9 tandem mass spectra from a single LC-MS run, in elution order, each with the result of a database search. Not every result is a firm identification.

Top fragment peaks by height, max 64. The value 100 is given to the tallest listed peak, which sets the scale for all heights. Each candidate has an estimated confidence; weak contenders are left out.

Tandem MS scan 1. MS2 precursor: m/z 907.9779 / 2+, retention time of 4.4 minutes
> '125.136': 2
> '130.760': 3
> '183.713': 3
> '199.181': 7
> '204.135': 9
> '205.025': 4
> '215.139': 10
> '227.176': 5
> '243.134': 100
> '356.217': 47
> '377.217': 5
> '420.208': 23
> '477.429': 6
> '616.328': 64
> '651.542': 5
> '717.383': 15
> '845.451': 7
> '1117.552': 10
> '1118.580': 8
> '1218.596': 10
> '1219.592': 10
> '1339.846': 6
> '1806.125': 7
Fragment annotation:
199.181	internal-II-CO
204.135	y_1
215.139	a_2
227.176	internal-II
243.134	b_2
356.217	b_3
420.208	y_3
616.328	y_5
717.383	y_6
845.451	y_7
1117.552	y_10
1218.596	y_11
1219.592	y_11 13C
Peptide matches:
- IEIIQTSNAQTPVTDK[Carbamidomethyl]	0.35
- IEIIQTSNAQTPVTD[Carbamidomethyl]K	0.30
- IEILQTSNAQTPVTD[Carbamidomethyl]K	0.10
- something unlisted	0.25

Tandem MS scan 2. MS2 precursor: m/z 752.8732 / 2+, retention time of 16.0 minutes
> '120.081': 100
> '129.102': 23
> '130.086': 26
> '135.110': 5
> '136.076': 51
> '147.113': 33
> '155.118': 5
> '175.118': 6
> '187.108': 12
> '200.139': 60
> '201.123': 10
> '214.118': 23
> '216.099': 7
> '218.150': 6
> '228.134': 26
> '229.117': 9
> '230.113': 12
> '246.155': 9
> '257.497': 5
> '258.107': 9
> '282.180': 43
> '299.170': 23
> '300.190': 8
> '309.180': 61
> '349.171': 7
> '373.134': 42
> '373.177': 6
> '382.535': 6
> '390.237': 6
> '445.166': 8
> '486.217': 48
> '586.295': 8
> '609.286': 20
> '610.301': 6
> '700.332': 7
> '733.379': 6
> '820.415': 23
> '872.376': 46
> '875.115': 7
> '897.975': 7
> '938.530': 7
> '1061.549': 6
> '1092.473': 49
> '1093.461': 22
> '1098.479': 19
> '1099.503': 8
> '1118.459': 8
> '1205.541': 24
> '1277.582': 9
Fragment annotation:
136.076	imm(Y)
175.118	y_1
187.108	b_2
246.155	y_2
282.180	b_3-H2O
300.190	b_3
390.237	internal-LLY
586.295	y_6
700.332	y_7
872.376	y_8
1092.473	y_10
1205.541	y_11
Peptide matches:
- VSLLYGD[Carbamidomethyl]NGGPEAR	0.45
- something unlisted	0.55

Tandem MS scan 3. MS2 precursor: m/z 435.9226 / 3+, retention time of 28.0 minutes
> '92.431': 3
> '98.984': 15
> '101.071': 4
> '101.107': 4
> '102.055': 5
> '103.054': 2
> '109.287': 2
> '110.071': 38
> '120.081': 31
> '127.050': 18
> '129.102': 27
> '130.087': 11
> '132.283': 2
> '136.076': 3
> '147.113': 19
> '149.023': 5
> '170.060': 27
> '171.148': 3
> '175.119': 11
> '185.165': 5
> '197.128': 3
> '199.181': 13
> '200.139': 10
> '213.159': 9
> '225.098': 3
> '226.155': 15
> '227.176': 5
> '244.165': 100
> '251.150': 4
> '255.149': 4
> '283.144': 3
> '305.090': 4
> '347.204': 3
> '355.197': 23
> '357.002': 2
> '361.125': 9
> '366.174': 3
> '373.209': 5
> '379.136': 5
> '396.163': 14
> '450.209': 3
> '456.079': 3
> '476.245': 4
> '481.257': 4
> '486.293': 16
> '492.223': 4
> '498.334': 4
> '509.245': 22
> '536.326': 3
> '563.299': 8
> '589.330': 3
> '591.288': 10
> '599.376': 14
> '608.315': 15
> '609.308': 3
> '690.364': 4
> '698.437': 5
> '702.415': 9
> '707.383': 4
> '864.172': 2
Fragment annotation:
101.107	imm(K)
102.055	imm(E)
110.071	imm(H)
129.102	y_1-H2O
130.087	y_1-NH3
147.113	y_1
185.165	internal-LV-CO
199.181	internal-LI-CO
213.159	internal-LV
225.098	internal-SH
226.155	y_2-H2O
227.176	internal-LI
244.165	y_2
251.150	internal-HL
355.197	y_3-H2O
373.209	y_3
379.136	b_3-NH3
396.163	b_3
486.293	y_4
492.223	b_4-NH3
509.245	b_4
591.288	b_5-NH3
599.376	y_5
608.315	b_5
698.437	y_6
707.383	b_6
Peptide matches:
- [Carbamidomethyl]-NSHLVVLIEPK	0.45
- NSH[Carbamidomethyl]LVVLIEPK	0.25
- something unlisted	0.30
The site of the modification is ambiguous.

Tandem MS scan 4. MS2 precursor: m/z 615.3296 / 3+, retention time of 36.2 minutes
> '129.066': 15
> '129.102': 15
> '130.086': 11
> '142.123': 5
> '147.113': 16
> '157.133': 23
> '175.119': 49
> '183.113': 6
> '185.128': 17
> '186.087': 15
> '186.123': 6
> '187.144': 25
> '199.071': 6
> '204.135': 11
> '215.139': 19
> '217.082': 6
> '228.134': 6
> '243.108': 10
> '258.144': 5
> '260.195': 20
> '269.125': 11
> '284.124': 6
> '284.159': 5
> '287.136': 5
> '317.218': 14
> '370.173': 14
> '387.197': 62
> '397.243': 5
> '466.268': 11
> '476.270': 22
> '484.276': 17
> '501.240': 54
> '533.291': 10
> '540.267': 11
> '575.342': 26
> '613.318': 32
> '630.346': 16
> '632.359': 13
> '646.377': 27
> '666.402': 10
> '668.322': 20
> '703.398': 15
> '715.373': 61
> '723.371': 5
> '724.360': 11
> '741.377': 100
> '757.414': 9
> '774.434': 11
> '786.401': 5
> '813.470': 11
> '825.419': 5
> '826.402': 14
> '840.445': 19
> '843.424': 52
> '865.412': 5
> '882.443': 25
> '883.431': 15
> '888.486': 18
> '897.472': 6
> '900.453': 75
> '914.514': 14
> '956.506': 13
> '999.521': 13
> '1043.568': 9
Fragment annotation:
129.102	y_1-H2O
130.086	y_1-NH3
147.113	y_1
187.144	a_2
215.139	b_2
258.144	b_4++
260.195	y_2
476.270	y_4
575.342	y_5
646.377	y_6
757.414	y_7-NH3
774.434	y_7
825.419	b_7-H2O
826.402	b_7-NH3
840.445	b_15-H2O++
843.424	b_7
888.486	y_8
956.506	b_8
Peptide matches:
- ITDK[Carbamidomethyl]VDNLNQAVSEIK	0.25
- ITD[Carbamidomethyl]KVDNLNQAVSEIK	0.15
- [Carbamidomethyl]-ITDKVDNLNQAVSEIK	0.15
- ITDKVD[Carbamidomethyl]NLNQAVSEIK	0.15
- something unlisted	0.30
The site of the modification is ambiguous.

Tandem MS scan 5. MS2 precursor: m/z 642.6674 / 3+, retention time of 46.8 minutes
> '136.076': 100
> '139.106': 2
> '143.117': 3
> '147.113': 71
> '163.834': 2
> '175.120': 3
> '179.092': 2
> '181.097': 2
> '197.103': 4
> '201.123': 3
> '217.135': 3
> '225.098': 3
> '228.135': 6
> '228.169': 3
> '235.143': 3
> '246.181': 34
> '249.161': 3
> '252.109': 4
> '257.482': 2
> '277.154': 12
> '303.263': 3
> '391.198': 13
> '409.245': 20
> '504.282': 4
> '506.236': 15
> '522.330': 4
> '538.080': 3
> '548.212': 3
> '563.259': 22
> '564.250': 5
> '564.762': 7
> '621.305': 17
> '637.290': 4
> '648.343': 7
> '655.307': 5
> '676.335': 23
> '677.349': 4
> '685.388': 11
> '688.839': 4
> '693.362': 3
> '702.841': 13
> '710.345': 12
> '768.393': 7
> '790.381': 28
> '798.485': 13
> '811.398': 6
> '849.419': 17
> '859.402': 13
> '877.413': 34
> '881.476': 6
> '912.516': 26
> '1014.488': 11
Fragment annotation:
136.076	imm(Y)
147.113	y_1
197.103	internal-SH-CO
225.098	internal-SH
228.135	internal-IN
228.169	y_2-H2O
246.181	y_2
249.161	internal-LY-CO
252.109	internal-HN
277.154	internal-LY
391.198	internal-NLY
409.245	y_3
504.282	internal-NLYL
506.236	b_3
522.330	y_4
563.259	b_4
564.762	b_9++
621.305	b_10++
648.343	a_5
676.335	b_5
685.388	y_5
702.841	b_11++
790.381	b_6
798.485	y_6
849.419	a_7
859.402	b_7-H2O
877.413	b_7
912.516	y_7
1014.488	b_8
Peptide matches:
- [Carbamidomethyl]-RYEGINSHNLYLYVK	0.75
- something unlisted	0.25

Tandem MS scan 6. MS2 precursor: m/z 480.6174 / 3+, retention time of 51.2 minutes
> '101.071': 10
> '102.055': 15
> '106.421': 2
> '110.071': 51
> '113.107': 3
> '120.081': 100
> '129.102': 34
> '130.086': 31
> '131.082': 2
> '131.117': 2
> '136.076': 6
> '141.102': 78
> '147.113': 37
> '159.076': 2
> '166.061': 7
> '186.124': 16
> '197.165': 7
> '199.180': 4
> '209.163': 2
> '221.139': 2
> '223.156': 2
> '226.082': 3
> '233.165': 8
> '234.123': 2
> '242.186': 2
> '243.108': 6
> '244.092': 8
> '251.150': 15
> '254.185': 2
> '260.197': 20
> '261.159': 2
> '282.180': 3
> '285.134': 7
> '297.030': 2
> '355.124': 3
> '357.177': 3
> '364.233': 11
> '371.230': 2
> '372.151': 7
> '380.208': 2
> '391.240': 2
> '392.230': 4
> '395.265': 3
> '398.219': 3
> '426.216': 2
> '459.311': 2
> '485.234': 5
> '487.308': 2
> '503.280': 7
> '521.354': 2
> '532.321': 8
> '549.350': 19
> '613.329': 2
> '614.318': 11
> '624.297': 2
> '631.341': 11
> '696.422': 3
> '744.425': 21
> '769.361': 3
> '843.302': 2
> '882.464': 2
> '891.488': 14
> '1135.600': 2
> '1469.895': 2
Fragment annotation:
101.071	imm(Q)
102.055	imm(E)
110.071	imm(H)
120.081	imm(F)
129.102	y_1-H2O
130.086	y_1-NH3
141.102	b_2-H2O++
147.113	y_1
186.124	b_1
223.156	internal-IH-CO
226.082	internal-NE-H2O
233.165	internal-FL-CO
242.186	y_2-H2O
243.108	internal-QN
244.092	internal-NE
251.150	internal-IH
260.197	y_2
261.159	internal-FL
282.180	b_2-NH3
285.134	internal-HF
357.177	internal-NEL
364.233	internal-LIH
371.230	y_3-H2O
372.151	internal-QNE
395.265	b_3-NH3
398.219	internal-IHF
485.234	internal-LQNE
503.280	y_4
521.354	a_4
532.321	b_4-NH3
549.350	b_4
613.329	y_5-H2O
614.318	y_5-NH3
631.341	y_5
696.422	b_5
744.425	y_6
891.488	y_7
Peptide matches:
- [Carbamidomethyl]-KLIHFLQNELK	0.55
- K[Carbamidomethyl]LIHFLQNELK	0.20
- something unlisted	0.25
The site of the modification is ambiguous.

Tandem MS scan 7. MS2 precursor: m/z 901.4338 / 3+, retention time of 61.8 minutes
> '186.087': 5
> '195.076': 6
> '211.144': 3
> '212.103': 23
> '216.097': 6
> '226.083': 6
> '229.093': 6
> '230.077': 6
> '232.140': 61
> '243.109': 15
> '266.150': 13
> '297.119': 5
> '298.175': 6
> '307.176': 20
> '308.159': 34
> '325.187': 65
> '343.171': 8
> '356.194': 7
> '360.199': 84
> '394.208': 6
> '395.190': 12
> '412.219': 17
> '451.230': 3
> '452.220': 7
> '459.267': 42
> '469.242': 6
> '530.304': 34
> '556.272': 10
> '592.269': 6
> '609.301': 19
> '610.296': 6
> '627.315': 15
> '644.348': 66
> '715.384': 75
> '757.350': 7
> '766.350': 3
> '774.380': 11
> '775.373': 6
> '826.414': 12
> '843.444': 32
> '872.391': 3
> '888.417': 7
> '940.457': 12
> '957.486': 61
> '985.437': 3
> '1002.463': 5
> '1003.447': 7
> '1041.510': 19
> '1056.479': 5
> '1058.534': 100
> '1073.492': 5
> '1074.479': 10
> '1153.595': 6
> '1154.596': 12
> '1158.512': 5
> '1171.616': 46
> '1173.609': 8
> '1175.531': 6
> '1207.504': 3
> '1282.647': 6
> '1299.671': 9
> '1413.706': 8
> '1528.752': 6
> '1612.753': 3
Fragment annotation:
186.087	internal-AN
195.076	b_2-NH3
211.144	internal-PI
212.103	b_2
216.097	internal-TN
229.093	internal-NN
230.077	internal-NN[Deamidated]
232.140	y_2
243.109	internal-NQ
298.175	internal-PIS
307.176	b_3-H2O
308.159	b_3-NH3
325.187	b_3
343.171	y_3-NH3
356.194	internal-NQL
360.199	y_3
394.208	b_4-H2O
395.190	b_4-NH3
412.219	b_4
451.230	b_5-H2O
459.267	y_4
469.242	b_5
530.304	y_5
556.272	b_6
609.301	b_7-H2O
627.315	b_7
644.348	y_6
715.384	y_7
757.350	b_8-NH3
774.380	b_8
826.414	y_8-NH3
843.444	y_8
888.417	b_9
940.457	y_9-NH3
957.486	y_9
985.437	b_10-H2O
1003.447	b_10
1041.510	y_10-NH3
1056.479	b_11-H2O
1058.534	y_10
1074.479	b_11
1154.596	y_11-NH3
1158.512	b_12-NH3
1171.616	y_11
1175.531	b_12
1282.647	y_12-NH3
1299.671	y_12
Peptide matches:
- NPISGSAFNN[Deamidated]ATNNQLTNQANAVQGR	0.50
- NPISGSAFNNATN[Deamidated]NQLTNQANAVQGR	0.30
- NPISGSAFNNATNN[Deamidated]QLTNQANAVQGR	0.05
- NPISGSAFN[Deamidated]NATNNQLTNQANAVQGR	0.05
The site of the modification is ambiguous.

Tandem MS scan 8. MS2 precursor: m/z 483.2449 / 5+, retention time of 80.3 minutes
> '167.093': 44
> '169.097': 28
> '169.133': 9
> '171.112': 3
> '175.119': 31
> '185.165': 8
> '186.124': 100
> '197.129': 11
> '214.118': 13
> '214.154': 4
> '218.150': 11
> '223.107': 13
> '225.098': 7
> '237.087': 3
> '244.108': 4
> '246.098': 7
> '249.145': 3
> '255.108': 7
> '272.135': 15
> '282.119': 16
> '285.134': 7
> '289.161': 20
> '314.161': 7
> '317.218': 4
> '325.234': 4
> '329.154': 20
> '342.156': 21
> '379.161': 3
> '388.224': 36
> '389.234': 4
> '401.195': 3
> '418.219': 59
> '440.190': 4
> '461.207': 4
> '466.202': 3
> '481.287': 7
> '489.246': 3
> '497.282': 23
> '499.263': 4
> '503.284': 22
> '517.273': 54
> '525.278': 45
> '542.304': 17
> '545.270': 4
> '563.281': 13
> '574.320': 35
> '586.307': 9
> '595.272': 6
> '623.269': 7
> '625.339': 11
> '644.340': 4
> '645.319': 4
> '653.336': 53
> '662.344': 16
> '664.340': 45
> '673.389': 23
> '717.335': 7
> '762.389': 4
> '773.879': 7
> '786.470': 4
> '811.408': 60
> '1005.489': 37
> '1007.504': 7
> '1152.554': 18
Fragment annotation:
169.133	internal-PV-CO
171.112	internal-IG
175.119	y_1
186.124	a_2
197.129	internal-PV
214.118	b_2
225.098	internal-SH
272.135	y_2-NH3
282.119	internal-GSH
285.134	internal-HF
289.161	y_2
314.161	internal-FH[Carbamidomethyl]-CO
329.154	internal-GDR
342.156	internal-FH[Carbamidomethyl]
481.287	internal-RPVQ
499.263	y_4-H2O
517.273	y_4
664.340	y_5
717.335	y_11++
773.879	y_12++
811.408	y_6
1005.489	y_7
1152.554	y_8
Peptide matches:
- NVGDRPVQIGSHFH[Carbamidomethyl]FFEVNR	0.75
- something unlisted	0.25

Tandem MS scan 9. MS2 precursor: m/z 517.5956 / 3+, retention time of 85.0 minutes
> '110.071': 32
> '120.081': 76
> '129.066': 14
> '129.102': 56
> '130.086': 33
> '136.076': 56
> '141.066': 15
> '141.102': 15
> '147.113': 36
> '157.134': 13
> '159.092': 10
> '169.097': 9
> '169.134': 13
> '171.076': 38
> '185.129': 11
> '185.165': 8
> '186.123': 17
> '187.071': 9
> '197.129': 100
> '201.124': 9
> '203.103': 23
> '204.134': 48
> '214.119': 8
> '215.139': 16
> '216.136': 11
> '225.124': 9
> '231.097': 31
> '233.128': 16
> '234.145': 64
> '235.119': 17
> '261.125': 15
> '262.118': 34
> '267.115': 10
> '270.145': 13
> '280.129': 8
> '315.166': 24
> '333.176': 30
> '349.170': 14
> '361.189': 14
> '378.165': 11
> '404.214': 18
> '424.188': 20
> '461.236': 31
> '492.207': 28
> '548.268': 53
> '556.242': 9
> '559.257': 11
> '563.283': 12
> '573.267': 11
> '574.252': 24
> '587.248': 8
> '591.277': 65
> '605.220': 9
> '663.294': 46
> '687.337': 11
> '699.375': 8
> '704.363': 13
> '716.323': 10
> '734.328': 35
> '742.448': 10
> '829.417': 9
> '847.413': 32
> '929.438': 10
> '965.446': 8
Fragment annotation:
120.081	imm(F)
129.066	internal-GA
129.102	y_1-H2O
130.086	y_1-NH3
147.113	y_1
157.134	internal-LA-CO
185.129	internal-LA
186.123	internal-NV-CO
187.071	internal-AD
203.103	a_2
214.119	internal-NV
231.097	b_2
262.118	internal-FN
315.166	y_2-H2O
333.176	y_2
361.189	internal-FNV
378.165	b_3
404.214	y_3
461.236	y_4
492.207	b_4
548.268	y_5
563.283	a_5
573.267	b_5-H2O
574.252	b_5-NH3
591.277	b_5
663.294	y_6
687.337	b_6-NH3
704.363	b_6
716.323	y_7-H2O
734.328	y_7
847.413	y_8
Peptide matches:
- TEFNVILADSGAE[Carbamidomethyl]K	0.75
- something unlisted	0.25

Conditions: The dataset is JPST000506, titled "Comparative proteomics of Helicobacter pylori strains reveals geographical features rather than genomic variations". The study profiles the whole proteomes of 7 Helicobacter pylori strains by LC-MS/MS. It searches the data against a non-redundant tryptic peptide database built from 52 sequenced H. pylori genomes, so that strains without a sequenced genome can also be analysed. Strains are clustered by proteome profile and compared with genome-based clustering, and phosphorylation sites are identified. Proteolysis was carried out with trypsin.